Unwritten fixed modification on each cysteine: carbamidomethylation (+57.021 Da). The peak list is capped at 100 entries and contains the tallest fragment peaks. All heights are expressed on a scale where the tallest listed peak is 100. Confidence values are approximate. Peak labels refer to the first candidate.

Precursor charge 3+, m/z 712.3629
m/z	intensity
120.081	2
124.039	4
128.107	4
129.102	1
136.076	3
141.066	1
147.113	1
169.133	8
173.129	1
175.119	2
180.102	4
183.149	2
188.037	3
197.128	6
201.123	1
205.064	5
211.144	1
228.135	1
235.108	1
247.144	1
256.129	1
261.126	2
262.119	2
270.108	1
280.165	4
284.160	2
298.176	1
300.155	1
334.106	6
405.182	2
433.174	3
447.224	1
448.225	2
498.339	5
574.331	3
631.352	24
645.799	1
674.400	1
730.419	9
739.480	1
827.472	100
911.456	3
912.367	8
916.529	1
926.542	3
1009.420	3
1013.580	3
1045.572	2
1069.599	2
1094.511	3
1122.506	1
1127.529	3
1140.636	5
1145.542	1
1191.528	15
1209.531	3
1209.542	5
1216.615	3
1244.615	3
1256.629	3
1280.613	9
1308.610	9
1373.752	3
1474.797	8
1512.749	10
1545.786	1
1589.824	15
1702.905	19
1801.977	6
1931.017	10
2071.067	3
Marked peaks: none
Match: unidentified
Neutral mass: 2134.067 Da

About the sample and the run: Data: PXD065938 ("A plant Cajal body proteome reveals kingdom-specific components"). Sample: Nicotiana benthamiana. The sample: material: leaf nuclear fractions and isolated Cajal bodies; extract: fluorescence-activated sorted nuclei and particles, crosslink reversed; method: label-free, Orbitrap Exploris 480, top20 HCD; pooled peak list. Protein digestion was performed with trypsin. The software merged each recognised isotope cluster into one peak at charge 1.